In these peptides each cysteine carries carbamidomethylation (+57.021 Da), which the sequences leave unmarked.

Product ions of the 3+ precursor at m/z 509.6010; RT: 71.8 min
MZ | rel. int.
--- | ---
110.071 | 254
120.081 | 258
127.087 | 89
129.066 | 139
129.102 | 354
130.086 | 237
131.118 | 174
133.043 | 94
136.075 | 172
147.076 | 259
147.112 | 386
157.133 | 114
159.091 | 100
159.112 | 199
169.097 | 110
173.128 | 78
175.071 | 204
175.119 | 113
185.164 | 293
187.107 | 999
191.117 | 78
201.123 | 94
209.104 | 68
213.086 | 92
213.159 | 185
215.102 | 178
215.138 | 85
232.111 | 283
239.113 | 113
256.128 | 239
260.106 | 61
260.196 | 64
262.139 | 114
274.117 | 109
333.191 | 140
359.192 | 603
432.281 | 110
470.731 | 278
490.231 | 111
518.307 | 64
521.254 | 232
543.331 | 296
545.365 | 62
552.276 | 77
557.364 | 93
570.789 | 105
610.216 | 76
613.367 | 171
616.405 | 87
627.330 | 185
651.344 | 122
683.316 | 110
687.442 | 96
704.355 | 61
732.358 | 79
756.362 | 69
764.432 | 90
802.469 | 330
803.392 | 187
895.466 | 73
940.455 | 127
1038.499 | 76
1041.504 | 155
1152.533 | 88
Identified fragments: 147.112: y1 +K, 262.139: y2 +D, 359.192: y3 +P, 490.231: y4 +M, 732.358: y6 +EL, 803.392: y7 +A, 940.455: y8 +H, 470.731: y8^2+, 1041.504: y9 +T, 521.254: y9^2+, 570.789: y10^2+ +V, 627.330: y11^2+ +L, 175.071: b2 +SS, 129.102: y1-H2O, 130.086: y1-NH3, 256.128: b3-H2O, 147.076: a2, 110.071: immonium H
Rank 1: SSVLVTHAELMPDK (confident)
Modifications: none; Theoretical neutral mass: 1525.7810 Da; Share of listed intensity explained: 38%; Bonds covered: 11 of 13; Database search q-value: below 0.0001; Order taken from the database: E9-L10

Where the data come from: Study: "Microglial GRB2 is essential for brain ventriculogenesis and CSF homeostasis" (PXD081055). The sample was taken from Mus musculus. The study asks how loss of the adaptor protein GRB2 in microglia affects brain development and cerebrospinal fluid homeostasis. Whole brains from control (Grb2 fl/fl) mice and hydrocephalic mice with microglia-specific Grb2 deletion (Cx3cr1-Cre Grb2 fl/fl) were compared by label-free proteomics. Whole brain lysed in RIPA, reduced, alkylated, chloroform/methanol precipitated, LysC/trypsin digested, C18 desalted; nanoLC (nanoACQUITY C18, 180 min gradient) on Q Exactive Plus, data-dependent top-20 HCD, label-free quantification. Cleavage enzyme: trypsin. Fragmentation: HCD; instrument: Q Exactive Plus.